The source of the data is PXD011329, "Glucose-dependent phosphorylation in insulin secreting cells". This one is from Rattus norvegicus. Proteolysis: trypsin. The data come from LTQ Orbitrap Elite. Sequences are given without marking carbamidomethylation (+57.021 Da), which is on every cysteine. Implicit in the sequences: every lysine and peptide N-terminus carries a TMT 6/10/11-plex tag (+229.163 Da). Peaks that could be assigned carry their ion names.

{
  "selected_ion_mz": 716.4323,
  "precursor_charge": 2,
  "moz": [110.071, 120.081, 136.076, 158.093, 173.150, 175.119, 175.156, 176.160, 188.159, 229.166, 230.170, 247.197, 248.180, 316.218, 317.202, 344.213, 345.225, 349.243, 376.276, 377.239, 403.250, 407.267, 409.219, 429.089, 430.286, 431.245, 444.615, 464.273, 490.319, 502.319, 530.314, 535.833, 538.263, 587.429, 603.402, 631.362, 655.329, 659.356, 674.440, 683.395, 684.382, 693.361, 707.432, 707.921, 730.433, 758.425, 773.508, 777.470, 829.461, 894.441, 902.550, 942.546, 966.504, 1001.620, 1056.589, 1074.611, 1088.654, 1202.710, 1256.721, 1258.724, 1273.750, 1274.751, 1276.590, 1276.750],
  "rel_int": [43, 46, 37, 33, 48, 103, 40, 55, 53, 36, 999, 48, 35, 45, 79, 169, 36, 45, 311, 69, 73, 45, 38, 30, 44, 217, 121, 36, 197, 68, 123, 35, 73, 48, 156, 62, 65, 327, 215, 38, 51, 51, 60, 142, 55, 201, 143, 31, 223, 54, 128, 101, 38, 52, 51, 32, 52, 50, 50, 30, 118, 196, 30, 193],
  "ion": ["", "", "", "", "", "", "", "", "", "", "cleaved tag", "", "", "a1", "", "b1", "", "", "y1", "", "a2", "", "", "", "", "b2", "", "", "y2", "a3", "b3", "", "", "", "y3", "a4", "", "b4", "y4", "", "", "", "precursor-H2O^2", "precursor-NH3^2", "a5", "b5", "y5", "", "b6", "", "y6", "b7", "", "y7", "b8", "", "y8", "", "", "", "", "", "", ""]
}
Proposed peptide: NSVEVALNK 99%
Chemical formula: C57[13C]8H112N14[15N]2O19
Theoretical neutral mass: 1430.8499 Da
Mass error: +0.1 ppm
Explained intensity: 64%
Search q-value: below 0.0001
Source protein: Tyrosine--tRNA ligase, cytoplasmic (Yars1, Q4KM49)
Location: 311-319
Stretches of unproven order: none